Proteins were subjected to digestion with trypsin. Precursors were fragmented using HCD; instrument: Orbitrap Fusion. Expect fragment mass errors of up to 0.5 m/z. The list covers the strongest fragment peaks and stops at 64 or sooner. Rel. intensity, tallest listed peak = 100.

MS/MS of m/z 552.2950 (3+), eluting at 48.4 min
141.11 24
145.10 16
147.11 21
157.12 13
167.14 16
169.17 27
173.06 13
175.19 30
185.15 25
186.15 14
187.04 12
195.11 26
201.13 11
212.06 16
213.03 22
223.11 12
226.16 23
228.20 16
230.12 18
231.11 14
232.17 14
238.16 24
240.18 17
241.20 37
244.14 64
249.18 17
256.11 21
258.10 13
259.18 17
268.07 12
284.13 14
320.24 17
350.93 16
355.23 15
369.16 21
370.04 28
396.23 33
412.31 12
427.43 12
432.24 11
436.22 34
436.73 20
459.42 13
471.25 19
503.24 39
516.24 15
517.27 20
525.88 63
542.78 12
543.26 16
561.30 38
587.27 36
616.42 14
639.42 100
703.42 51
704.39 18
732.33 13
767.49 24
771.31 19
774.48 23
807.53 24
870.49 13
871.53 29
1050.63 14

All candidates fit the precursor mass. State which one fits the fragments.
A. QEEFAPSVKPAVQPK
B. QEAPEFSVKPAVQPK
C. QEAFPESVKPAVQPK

A, which is QEEFAPSVKPAVQPK.

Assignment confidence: confident
Peak assignments:
m/z 147.11: y1
m/z 226.16: y2-H2O
m/z 230.12: a2
m/z 240.18: b2-H2O
m/z 244.14: y2
m/z 258.10: b2
m/z 320.24: y6(2+)
m/z 355.23: y3-NH3
m/z 370.04: b3-NH3
m/z 471.25: y4
m/z 516.24: b4-H2O
m/z 525.88: y10(2+)
m/z 561.30: y11(2+)
m/z 587.27: b5-H2O
m/z 639.42: y6
m/z 767.49: y7
m/z 1050.63: y10